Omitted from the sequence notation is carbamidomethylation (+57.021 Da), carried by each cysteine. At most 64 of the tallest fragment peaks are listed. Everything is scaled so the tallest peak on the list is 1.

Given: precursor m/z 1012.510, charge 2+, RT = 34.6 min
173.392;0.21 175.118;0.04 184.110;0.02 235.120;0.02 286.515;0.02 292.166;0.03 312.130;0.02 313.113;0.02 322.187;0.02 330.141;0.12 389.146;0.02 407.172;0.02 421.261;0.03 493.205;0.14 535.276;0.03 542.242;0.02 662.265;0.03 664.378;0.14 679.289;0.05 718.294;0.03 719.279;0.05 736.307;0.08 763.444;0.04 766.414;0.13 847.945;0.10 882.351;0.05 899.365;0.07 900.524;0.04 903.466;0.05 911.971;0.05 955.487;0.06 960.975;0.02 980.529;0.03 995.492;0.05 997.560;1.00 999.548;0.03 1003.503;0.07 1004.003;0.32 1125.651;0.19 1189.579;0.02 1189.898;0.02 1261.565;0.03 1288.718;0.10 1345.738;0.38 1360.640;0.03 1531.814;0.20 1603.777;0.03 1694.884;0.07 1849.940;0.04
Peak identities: y1 (175.118), y2 (322.187), y3 (421.261), y6 (664.378), y7 (763.444), y9 (997.560), y10 (1125.651), y11 (1288.718), y12 (1345.738), y13 (1531.814), y13^2 (766.414), y14 (1694.884), y14^2 (847.945), y15^2 (911.971), y16^2 (955.487), b3 (330.141), b4 (493.205), b5 (679.289), b6 (736.307), b7 (899.365), b10 (1261.565), b11 (1360.640), b14 (1603.777), y9-NH3 (980.529), y15-NH3^2 (903.466), b3-H2O (312.130), b3-NH3 (313.113), b5-NH3 (662.265), b6-H2O (718.294), b6-NH3 (719.279), b7-NH3 (882.351), precursor-H2O^2 (1003.503), precursor-NH3^2 (1004.003), int. PH (235.120), int. YK (292.166), int. YWG (407.172)
Leading candidate: NSQYWGYKPHVSGVVFR (confidence 99%)
Modifications: none
Elemental formula: C95H134N26O24
Calculated monoisotopic mass: 2023.0064 Da
Bond coverage: 13 of 16
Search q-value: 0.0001
Source protein: Heme-binding protein A (hbpA, A0A0D8FTQ9)
Observed mass: 2023.005 Da
Order not fixed by the main ion series: P9-H10, S12-V14

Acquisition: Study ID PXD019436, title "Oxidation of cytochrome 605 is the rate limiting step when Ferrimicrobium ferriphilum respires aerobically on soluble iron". The sample material stems from Ferrimicrobium acidiphilum DSM 19497. Sample conditions: run type: fraction series; strain: DSM 19497; material: cells; fraction: basic reverse phase fraction 02. Peptides were produced with trypsin as the protease. Recorded with HCD fragmentation (instrument: Orbitrap Fusion).